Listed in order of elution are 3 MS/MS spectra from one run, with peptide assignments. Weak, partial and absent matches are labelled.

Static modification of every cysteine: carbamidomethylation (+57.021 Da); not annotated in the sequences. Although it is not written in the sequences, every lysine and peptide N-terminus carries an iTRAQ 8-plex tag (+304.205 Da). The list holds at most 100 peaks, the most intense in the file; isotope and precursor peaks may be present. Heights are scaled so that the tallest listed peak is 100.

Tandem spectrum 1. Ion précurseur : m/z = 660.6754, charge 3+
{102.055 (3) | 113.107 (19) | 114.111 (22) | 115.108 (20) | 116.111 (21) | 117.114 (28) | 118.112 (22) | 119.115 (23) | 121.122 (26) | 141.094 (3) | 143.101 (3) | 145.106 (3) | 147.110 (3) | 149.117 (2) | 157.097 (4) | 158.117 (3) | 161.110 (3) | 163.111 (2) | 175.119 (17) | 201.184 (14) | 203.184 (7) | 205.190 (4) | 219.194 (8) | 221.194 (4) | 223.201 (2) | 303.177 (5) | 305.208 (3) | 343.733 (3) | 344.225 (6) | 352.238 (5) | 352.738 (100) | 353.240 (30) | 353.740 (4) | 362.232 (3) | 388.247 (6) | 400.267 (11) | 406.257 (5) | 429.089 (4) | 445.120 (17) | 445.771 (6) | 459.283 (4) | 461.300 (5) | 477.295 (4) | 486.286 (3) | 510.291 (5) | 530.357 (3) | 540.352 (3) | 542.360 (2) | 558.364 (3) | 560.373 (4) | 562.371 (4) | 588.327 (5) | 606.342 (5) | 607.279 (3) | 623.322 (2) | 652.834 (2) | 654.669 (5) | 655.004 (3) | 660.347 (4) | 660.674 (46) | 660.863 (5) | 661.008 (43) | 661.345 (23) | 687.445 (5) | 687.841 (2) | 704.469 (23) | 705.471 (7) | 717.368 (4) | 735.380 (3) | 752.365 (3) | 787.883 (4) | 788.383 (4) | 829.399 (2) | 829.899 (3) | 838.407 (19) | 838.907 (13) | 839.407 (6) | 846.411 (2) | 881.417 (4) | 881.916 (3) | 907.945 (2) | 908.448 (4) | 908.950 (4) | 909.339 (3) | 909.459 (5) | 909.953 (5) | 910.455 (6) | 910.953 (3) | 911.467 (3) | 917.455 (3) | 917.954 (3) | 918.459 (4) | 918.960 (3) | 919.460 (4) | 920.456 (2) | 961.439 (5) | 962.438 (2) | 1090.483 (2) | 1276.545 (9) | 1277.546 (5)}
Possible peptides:
#1 TAEEED[-18.0106]EADPKR | moderate, 65%
#2 TAEEE[-18.0106]DEADPKR | very low, 20%
Protein: Parathymosin (Ptms, P04550); Neutral mass: 1979.004 Da
Annotation, taking the likeliest candidate: 102.06 imm. E | 113.11 reporter | 114.11 reporter | 115.11 reporter | 116.11 reporter | 117.11 reporter | 118.11 reporter | 119.12 reporter | 121.12 reporter | 175.12 y1 | 305.21 tag ion | 344.23 y3-NH3^2 | 352.74 y3^2 | 353.24 y3^2 isotope | 353.74 y3^2 2nd isotope | 406.26 b1 | 445.77 y5^2 | 459.28 b2-H2O | 477.30 b2 | 510.29 y6^2 | 530.36 PK internal | 588.33 b3-H2O | 606.34 b3 | 623.32 y8^2 | 654.67 precursor-H2O^3 | 655.00 precursor-H2O^3 isotope | 660.67 precursor^3 | 661.01 precursor^3 isotope | 661.35 precursor^3 2nd isotope | 687.45 y3-NH3 | 687.84 y9^2 | 704.47 y3 | 705.47 y3 isotope | 717.37 b4-H2O | 735.38 b4 | 752.37 y10^2 | 787.88 y11^2 | 788.38 y11^2 isotope | 846.41 b5-H2O | 961.44 b6 | 962.44 b6 isotope | 1090.48 b7 | 1276.55 b9 | 1277.55 b9 isotope

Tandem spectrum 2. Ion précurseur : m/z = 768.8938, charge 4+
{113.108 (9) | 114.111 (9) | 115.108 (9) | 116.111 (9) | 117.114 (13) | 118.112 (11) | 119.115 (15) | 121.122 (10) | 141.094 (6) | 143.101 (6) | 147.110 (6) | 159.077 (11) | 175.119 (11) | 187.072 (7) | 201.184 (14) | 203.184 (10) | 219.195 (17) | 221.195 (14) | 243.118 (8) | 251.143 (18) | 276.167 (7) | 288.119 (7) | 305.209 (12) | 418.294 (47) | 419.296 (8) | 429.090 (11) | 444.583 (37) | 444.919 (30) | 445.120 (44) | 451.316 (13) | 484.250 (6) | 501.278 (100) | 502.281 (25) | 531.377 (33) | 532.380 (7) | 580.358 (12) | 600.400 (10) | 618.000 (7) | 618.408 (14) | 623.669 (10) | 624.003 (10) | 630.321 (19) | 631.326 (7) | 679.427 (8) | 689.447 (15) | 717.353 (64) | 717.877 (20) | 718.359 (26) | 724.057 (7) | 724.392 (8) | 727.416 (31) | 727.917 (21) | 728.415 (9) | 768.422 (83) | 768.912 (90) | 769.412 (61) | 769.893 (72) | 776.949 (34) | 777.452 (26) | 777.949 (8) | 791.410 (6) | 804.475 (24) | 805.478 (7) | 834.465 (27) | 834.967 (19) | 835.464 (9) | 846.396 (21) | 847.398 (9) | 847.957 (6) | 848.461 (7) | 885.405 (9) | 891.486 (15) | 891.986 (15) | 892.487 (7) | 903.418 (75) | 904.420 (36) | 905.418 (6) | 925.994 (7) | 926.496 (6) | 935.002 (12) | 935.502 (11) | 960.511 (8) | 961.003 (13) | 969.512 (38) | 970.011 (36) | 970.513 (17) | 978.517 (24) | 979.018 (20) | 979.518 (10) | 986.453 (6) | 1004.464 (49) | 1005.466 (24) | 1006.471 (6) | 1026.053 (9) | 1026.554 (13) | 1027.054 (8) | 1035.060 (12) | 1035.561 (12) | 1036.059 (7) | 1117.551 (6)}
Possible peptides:
#1 IISAN[+0.9840]GCKVDNSSLTGESEPQTR | very high, 99%
Theoretical neutral mass: 3071.5655 Da; Protein: Sodium/potassium-transporting ATPase subunit alpha-1 (Atp1a1, P06685); Neutral mass: 3071.546 Da
Annotation: 113.11 reporter | 114.11 reporter | 115.11 reporter | 116.11 reporter | 117.11 reporter | 118.11 reporter | 119.12 reporter | 121.12 reporter | 159.08 SA internal | 175.12 y1 | 187.07 AN[+0.9840] internal | 251.14 y4^2 | 276.17 y2 | 288.12 TGE internal | 305.21 tag ion | 418.29 b1 | 419.30 b1 isotope | 484.25 y4-NH3 | 501.28 y4 | 502.28 y4 isotope | 531.38 b2 | 532.38 KV internal | 600.40 b3-H2O | 618.41 b3 | 630.32 y5 | 631.33 y5 isotope | 689.45 b4 | 717.35 y6 | 718.36 y6 isotope | 727.42 b8^2 | 727.92 b8^2 isotope | 728.42 b8^2 2nd isotope | 776.95 b9^2 | 777.45 b9^2 isotope | 777.95 b9^2 2nd isotope | 804.48 b5 | 805.48 b5 isotope | 834.47 b10^2 | 834.97 b10^2 isotope | 835.46 b10^2 2nd isotope | 846.40 y7 | 847.40 y7 isotope | 885.41 y8-H2O | 891.49 b11^2 | 891.99 b11^2 isotope | 892.49 b11^2 2nd isotope | 903.42 y8 | 904.42 y8 isotope | 905.42 y8 2nd isotope | 925.99 b12-H2O^2 | 926.50 b12-H2O^2 isotope | 935.00 b12^2 | 935.50 b12^2 isotope | 969.51 b13-H2O^2 | 970.01 b13-H2O^2 isotope | 970.51 b13-H2O^2 2nd isotope | 978.52 b13^2 | 979.02 b13^2 isotope | 979.52 b13^2 2nd isotope | 986.45 y9-H2O | 1004.46 y9 | 1005.47 y9 isotope | 1006.47 y9 2nd isotope | 1026.05 b14-H2O^2 | 1026.55 b14-H2O^2 isotope | 1027.05 b14-H2O^2 2nd isotope | 1035.06 b14^2 | 1035.56 b14^2 isotope | 1036.06 b14^2 2nd isotope | 1117.55 y10

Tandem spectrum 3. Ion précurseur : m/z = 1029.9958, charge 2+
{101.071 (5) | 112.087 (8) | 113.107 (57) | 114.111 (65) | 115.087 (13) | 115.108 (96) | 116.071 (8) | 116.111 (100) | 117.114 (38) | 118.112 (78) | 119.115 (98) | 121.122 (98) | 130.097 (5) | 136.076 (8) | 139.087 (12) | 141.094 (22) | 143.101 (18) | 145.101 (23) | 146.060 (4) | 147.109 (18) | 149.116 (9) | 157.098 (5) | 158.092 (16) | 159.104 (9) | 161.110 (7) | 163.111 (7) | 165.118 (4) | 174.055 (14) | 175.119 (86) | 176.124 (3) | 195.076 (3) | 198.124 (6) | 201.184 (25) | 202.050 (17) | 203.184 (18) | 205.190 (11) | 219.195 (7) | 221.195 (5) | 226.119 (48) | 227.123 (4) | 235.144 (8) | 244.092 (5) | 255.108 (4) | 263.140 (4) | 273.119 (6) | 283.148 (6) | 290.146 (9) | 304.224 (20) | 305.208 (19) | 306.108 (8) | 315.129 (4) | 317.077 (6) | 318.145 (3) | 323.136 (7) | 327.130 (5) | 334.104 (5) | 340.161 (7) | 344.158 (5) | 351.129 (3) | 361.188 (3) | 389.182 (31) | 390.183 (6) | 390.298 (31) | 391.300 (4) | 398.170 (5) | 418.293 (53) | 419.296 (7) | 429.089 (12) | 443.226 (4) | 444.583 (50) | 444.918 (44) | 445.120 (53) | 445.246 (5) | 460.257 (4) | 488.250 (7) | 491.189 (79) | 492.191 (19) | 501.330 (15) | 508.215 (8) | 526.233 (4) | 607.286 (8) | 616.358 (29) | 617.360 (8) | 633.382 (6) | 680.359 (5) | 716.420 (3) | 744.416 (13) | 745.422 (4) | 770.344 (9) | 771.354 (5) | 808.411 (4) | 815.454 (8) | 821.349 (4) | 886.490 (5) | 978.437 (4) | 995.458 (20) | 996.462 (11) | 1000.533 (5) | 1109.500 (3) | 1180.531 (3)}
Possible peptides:
#1 IM[+15.9949]DQAANPQYVW[+31.9898]DR | high, 90%
Theoretical neutral mass: 2057.9783 Da; Protein: Cytoplasmic linker associated protein 1 (Clasp1, F1LNQ9); Neutral mass: 2057.977 Da
Annotation: 101.07 imm. Q | 112.09 imm. R-NH3 | 113.11 reporter | 114.11 reporter | 115.11 reporter | 116.11 reporter | 117.11 reporter | 118.11 reporter | 119.12 reporter | 121.12 reporter | 136.08 imm. Y | 158.09 y1-NH3 | 175.12 y1 | 176.12 y1 isotope | 273.12 y2-NH3 | 290.15 y2 | 305.21 tag ion | 315.13 DQA internal | 340.16 NPQ internal | 389.18 PQY internal | 390.18 PQY internal isotope | 390.30 a1 | 391.30 a1 isotope | 418.29 b1 | 419.30 b1 isotope | 488.25 PQYV internal | 491.19 y3-NH3 | 492.19 y3-NH3 isotope | 501.33 b2-CH4SO | 508.22 y3 | 607.29 y4 | 616.36 b3-CH4SO | 617.36 b3-CH4SO isotope | 680.36 b3 | 744.42 b4-CH4SO | 745.42 b4-CH4SO isotope | 770.34 y5 | 771.35 y5 isotope | 808.41 b4 | 815.45 b5-CH4SO | 821.35 y13^2 | 886.49 b6-CH4SO | 978.44 y7-NH3 | 995.46 y7 | 996.46 y7 isotope | 1000.53 b7-CH4SO | 1109.50 y8 | 1180.53 y9

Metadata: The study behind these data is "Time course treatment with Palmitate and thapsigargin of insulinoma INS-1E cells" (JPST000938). Sample source (organism): Rattus rattus. Recorded for this sample: material: INS-1E insulinoma cells; strain: INS-1E. Protein digestion was performed with trypsin. The measurements used LTQ Orbitrap Velos as the mass spectrometer and HCD for fragmentation.